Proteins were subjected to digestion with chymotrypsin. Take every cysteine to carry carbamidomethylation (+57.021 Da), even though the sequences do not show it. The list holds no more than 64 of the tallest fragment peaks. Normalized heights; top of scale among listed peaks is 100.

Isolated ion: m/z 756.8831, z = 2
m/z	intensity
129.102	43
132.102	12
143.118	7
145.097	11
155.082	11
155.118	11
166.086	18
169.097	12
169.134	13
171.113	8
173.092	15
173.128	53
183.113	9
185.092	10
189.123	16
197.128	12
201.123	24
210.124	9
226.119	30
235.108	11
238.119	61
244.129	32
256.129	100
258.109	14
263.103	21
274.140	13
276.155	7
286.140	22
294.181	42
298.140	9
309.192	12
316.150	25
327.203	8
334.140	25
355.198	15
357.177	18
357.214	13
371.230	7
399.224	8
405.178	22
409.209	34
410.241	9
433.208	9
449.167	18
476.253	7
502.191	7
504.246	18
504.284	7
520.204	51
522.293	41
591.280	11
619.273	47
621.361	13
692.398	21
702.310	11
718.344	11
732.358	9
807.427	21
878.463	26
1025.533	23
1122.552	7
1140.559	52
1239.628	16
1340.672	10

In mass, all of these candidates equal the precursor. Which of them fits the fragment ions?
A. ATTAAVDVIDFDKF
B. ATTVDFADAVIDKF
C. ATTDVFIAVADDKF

B = ATTVDFADAVIDKF.

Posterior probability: 99%
Fragment annotation: a2 (145.097); b2-H2O (155.082); y1 (166.086); b2 (173.092); b3-H2O (256.129); int. ADA (258.109); b3 (274.140); int. DAV (286.140); y2 (294.181); int. TVD-H2O (298.140); int. TVD (316.150); int. DFA (334.140); b4-H2O (355.198); int. ADAV (357.177); int. IDK (357.214); int. DAVI (399.224); int. FADA (405.178); y3 (409.209); int. VDFA (433.208); int. DFAD (449.167); y4-H2O (504.284); y4 (522.293); y5 (621.361); y6 (692.398); y7 (807.427); y8 (878.463); y9 (1025.533); y10-H2O (1122.552); y10 (1140.559); y11 (1239.628); y12 (1340.672)